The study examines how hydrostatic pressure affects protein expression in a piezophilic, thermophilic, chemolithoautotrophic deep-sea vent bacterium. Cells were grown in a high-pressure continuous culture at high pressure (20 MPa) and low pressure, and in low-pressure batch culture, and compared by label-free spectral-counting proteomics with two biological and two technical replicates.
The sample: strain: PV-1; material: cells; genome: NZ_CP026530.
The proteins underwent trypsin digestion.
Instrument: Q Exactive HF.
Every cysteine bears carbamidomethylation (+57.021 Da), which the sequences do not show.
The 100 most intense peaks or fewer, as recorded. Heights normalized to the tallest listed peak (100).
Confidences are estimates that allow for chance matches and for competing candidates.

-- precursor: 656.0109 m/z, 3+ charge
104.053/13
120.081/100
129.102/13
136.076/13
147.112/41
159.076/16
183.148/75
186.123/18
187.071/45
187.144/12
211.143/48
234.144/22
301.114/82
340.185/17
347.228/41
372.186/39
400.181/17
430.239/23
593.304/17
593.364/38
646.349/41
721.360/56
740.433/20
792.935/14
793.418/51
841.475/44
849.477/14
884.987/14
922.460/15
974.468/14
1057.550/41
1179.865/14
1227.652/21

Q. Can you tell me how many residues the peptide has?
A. 18 residues.

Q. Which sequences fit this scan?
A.
- GENVPIEGLSETFFVLSK - 0.99

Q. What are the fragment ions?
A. 120.081 immonium F | 129.102 y(1)-H2O | 147.112 y(1) | 159.076 a(2) | 183.148 int. PI-CO | 187.071 b(2) | 211.143 int. PI | 234.144 y(2) | 301.114 b(3) | 340.185 int. PIE | 347.228 y(3) | 372.186 a(4) | 400.181 b(4) | 593.364 y(5) | 740.433 y(6) | 841.475 y(7) | 1057.550 y(9) | 1227.652 y(11)

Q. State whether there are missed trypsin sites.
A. It has none.

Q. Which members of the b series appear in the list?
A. b2, b3 and b4.

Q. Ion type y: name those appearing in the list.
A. y1, y2, y3, y5, y6, y7, y9 and y11.